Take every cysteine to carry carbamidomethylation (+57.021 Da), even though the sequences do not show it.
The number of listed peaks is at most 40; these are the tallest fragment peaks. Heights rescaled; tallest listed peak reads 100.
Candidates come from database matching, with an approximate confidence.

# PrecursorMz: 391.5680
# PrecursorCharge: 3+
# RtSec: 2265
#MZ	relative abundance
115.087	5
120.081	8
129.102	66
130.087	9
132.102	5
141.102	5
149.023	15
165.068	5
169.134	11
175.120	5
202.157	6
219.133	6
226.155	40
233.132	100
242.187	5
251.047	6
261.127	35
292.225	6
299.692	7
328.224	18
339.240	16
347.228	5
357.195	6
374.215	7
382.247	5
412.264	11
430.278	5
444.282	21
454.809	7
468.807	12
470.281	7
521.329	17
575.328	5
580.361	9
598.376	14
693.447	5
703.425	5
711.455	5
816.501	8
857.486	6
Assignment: MPKIKMPKIS (confidence 0.99)
Formula: C53H97N13O12S2
Calculated mass: 1171.6821 Da
Bonds covered: 7 of 9
Source protein: Neuroblast differentiation-associated protein AHNAK (AHNAK, Q09666)
Protein's organism: Homo sapiens
Order not fixed by the main ion series: P2-K3, I9-S10
Fragment assignments:
mz,ion
219.13,y2
299.69,b5^2
339.24,internal PKI
347.23,y3
357.20,b3
444.28,y4
470.28,b4
521.33,y9^2
575.33,y5
580.36,b5-18
598.38,b5
703.43,y6
816.50,y7

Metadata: Sample origin: Homo sapiens. The sample: strain: BT245; material: cells; genotype: H3K27M knockout (mutant H3F3A allele disrupted); health: diffuse midline glioma, H3K27-altered; treatment: untreated; medium: tumour stem medium; extract: HLA class I immunoprecipitation (W6/32). No protease was used to prepare these peptides. Instrument used: Orbitrap Exploris 480. Fragmentation used: HCD.